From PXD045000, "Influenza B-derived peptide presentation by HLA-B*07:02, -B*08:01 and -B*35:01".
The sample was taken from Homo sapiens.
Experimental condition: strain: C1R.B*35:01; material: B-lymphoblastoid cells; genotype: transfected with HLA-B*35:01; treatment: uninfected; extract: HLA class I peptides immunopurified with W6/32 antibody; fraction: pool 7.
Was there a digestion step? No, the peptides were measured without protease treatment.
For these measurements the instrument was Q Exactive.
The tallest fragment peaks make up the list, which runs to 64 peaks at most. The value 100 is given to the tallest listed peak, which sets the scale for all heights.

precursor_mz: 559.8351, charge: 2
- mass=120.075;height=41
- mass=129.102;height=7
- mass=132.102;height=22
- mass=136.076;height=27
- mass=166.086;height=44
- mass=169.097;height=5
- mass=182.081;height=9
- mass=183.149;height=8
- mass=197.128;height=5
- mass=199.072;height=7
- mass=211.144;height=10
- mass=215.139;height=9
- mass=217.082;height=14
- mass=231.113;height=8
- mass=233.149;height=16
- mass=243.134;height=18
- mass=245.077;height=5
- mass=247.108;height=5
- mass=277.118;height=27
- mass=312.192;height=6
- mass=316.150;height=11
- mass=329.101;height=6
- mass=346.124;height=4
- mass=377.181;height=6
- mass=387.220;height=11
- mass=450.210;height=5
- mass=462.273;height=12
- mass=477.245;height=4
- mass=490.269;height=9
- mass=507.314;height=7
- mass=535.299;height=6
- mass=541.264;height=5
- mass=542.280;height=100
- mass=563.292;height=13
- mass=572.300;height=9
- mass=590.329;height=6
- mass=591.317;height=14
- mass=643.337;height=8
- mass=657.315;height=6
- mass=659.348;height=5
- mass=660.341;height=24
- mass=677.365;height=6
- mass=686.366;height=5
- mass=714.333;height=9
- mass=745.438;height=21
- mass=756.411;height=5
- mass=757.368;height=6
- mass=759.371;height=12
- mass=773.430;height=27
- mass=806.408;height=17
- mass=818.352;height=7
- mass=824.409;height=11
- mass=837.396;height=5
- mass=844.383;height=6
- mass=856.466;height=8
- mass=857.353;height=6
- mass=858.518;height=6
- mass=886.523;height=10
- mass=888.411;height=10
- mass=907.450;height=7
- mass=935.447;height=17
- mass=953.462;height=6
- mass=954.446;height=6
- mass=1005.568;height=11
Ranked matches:
  LPTNHPLLTL | 95%
Mods: none
Chemical formula: C52H87N13O14
Mass error: +5.5 ppm
Matched intensity: 27%
Bonds covered: 8 of 9
From protein: Glyoxylate reductase/hydroxypyruvate reductase (GRHPR, Q9UBQ7)
Position in protein: 276-285
Neutral mass: 1117.656 Da
Peaks accounted for: 132.102 y1, 183.149 a2, 211.144 b2, 215.139 y2-H2O, 233.149 y2, 312.192 b3, 387.220 b7^2, 450.210 internal PTNH, 535.299 a5, 563.292 b5, 660.341 b6, 745.438 a7, 756.411 b7-NH3, 773.430 b7, 858.518 a8, 886.523 b8, 1005.568 y9